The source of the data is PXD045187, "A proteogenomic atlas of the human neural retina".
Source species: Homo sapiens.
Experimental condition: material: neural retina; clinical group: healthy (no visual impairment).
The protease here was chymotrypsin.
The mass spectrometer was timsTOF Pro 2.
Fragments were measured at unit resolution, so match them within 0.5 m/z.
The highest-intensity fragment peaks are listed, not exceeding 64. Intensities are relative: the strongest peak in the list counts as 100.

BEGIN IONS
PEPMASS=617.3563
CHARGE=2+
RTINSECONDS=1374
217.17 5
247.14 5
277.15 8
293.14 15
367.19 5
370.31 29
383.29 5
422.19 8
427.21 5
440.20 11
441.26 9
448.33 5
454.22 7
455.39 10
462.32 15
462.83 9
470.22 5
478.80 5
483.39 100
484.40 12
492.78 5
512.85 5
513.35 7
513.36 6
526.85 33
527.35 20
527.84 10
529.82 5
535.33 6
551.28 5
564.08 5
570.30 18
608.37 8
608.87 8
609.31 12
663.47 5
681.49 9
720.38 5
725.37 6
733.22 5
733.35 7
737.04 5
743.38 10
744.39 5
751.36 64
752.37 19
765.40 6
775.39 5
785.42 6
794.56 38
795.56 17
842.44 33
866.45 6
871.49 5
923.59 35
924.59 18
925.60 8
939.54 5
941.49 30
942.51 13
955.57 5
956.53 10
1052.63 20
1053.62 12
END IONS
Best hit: KKIIPTLEEY
ID confidence: 0.99
Theoretical neutral mass: 1232.7016 Da
Precursor mass error: -2.9 ppm
Backbone bonds with an ion: 6 of 9
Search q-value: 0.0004
From protein: Isoform 3 of Heterogeneous nuclear ribonucleoprotein K (HNRNPK, P61978-3)
Species: Homo sapiens
Measured neutral mass: 1232.698 Da
Order taken from the database: K1-I3, P5-T6
Annotation: y3 = 440.20, y6 = 751.36, b3 = 370.31, b4 = 483.39, b6 = 681.49, b7 = 794.56, b8 = 923.59, b8^2 = 462.32, b9 = 1052.63, b9^2 = 526.85, y2-H2O = 293.14, y3-H2O = 422.19, y4-H2O = 535.33, y6-H2O = 733.35, b6-H2O = 663.47, a4 = 455.39, prec-H2O^2 = 608.37, prec-NH3^2 = 609.31, b4 M+1 = 484.40, y6 M+1 = 752.37, b7 M+1 = 795.56, b8 M+1 = 924.59, b9 M+1 = 1053.62